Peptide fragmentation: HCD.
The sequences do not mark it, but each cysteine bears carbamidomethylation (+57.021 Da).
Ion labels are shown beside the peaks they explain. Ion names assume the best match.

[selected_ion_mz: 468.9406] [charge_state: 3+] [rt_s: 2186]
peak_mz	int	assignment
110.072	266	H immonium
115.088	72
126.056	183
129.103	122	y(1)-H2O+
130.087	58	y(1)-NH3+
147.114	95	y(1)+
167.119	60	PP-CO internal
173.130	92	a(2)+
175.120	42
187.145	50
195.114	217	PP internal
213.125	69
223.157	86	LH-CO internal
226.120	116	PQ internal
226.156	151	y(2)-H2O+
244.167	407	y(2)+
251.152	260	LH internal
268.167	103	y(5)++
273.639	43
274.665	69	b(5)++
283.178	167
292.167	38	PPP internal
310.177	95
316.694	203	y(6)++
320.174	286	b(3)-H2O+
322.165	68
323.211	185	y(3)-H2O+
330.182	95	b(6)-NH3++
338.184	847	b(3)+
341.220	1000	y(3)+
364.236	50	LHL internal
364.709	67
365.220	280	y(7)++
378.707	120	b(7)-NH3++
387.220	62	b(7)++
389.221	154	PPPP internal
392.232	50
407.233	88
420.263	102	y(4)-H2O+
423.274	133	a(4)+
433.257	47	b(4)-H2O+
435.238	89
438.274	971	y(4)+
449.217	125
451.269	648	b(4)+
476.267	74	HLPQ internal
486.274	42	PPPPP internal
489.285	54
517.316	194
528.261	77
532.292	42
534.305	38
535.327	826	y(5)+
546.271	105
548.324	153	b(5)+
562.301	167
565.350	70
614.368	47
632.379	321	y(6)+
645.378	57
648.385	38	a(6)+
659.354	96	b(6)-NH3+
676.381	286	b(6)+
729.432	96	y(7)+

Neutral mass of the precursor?
1403.800 Da, obtained as 3 × (m/z − 1.00728).

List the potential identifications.
SLHLPQPPPPPPK
Confidence: high, 99%

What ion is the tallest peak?
Ion: y(3)+. m/z: 341.220. Corresponds to the last 3 residues (PPK), charge 1+.